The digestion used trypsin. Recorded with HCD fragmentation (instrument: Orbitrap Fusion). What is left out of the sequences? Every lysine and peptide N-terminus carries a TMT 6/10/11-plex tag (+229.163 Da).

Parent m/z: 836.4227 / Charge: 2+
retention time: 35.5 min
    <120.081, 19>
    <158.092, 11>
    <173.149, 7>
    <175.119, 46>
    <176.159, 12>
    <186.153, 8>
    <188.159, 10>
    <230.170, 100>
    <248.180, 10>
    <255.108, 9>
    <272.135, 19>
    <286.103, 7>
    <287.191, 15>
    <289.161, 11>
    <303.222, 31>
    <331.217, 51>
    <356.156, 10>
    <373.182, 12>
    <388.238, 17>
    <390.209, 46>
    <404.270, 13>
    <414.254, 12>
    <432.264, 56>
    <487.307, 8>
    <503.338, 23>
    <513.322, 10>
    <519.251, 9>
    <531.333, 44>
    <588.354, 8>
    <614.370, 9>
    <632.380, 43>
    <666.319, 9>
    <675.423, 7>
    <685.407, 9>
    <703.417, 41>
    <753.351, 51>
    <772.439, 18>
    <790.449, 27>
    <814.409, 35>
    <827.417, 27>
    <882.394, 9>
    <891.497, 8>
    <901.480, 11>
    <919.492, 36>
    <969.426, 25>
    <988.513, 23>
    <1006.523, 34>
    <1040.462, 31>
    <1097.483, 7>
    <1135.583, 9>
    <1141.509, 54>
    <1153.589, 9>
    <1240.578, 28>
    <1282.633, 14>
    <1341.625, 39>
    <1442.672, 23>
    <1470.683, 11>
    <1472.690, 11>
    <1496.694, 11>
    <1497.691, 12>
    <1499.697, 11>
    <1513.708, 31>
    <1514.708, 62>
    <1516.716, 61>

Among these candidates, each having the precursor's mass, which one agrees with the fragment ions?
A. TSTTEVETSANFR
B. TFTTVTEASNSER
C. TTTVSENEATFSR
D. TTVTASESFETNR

D, i.e. TTVTASESFETNR. The number of matched b and y ions is 3 for A, 3 for B, 7 for C and 22 for D.

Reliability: 99%
Labelled peaks:
immonium F	120.081
y1-NH3	158.092
y1	175.119
tag ion	230.170
y2-NH3	272.135
y2	289.161
a1	303.222
b1	331.217
y3-NH3	373.182
y3	390.209
a2	404.270
b2-H2O	414.254
b2	432.264
a3	503.338
b3-H2O	513.322
y4	519.251
b3	531.333
b4-H2O	614.370
b4	632.380
y5	666.319
a5	675.423
b5-H2O	685.407
b5	703.417
y6	753.351
b6-H2O	772.439
b6	790.449
precursor-H2O²⁺	827.417
y7	882.394
a7	891.497
b7-H2O	901.480
b7	919.492
y8	969.426
b8-H2O	988.513
b8	1006.523
y9	1040.462
b9-H2O	1135.583
y10	1141.509
b9	1153.589
y11	1240.578
b10	1282.633
y12	1341.625